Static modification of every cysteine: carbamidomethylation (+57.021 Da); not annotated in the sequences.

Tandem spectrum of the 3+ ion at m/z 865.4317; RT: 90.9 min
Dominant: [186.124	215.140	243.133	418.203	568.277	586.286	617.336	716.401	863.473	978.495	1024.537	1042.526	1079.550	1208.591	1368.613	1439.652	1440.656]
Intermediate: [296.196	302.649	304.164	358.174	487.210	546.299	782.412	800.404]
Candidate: EGDGKVTLIELACETDFVAKNER, firm, 99%
Modifications: only the fixed ones; Formula: C110H180N30O40S; Theoretical neutral mass: 2593.2694 Da; Bonds covered: 15 of 22; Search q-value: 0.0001
Fragment ions: 186.124 int. GK; 215.140 int. TL; 243.133 int. IE; 304.164 y2; 358.174 int. GDGK; 418.203 y3; 487.210 b5; 546.299 y4; 568.277 b6-18; 586.286 b6; 617.336 y5; 716.401 y6; 782.412 b8-18; 800.404 b8; 863.473 y7; 978.495 y8; 1024.537 b10-18; 1042.526 b10; 1079.550 y9; 1208.591 y10; 1368.613 y11; 1439.652 y12

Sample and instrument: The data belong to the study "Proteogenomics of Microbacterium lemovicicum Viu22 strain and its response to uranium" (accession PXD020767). The sample is from Microbacterium sp. LEw-1055. Sample details: strain: Viu22. Proteolysis was carried out with trypsin. The instrument in this experiment was Q Exactive HF.